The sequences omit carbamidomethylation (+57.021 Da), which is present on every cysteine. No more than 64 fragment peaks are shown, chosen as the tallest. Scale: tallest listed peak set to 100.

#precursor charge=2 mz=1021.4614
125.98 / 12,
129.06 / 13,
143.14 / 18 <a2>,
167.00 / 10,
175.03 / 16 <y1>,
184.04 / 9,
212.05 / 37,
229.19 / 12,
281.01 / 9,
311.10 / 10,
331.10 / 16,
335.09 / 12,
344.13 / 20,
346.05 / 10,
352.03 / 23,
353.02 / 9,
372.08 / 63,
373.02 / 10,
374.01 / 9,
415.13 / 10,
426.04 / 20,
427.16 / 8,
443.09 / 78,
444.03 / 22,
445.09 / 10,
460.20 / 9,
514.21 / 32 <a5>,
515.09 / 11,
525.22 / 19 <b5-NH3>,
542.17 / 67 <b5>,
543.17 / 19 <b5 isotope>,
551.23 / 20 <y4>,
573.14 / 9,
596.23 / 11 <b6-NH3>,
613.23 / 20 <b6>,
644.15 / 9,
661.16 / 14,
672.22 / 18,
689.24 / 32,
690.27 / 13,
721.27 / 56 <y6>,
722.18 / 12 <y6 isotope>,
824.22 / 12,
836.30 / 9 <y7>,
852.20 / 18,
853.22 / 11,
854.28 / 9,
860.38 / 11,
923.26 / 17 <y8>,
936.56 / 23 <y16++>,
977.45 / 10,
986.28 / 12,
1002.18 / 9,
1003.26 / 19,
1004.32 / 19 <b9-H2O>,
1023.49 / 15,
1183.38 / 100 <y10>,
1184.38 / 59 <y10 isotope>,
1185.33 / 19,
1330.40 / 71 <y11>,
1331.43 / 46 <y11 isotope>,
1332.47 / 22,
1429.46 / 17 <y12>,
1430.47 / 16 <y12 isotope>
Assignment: AVPNCAVFYPSDAVSCER
Chance of being right: 99%
Chemical formula: C87H132N24O29S2
Monoisotopic mass: 2040.9033 Da
Precursor mass error: +2.4 ppm
Share of listed intensity explained: 48%
Measured neutral mass: 2040.908 Da

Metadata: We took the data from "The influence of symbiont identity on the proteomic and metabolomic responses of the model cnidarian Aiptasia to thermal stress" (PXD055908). The specimen is from Exaiptasia diaphana. Recorded for this sample: material: host tissue fraction (symbionts removed). For digestion, trypsin was used. Instrument: Orbitrap Fusion Lumos, HCD. Fragment tolerance: 0.5 m/z.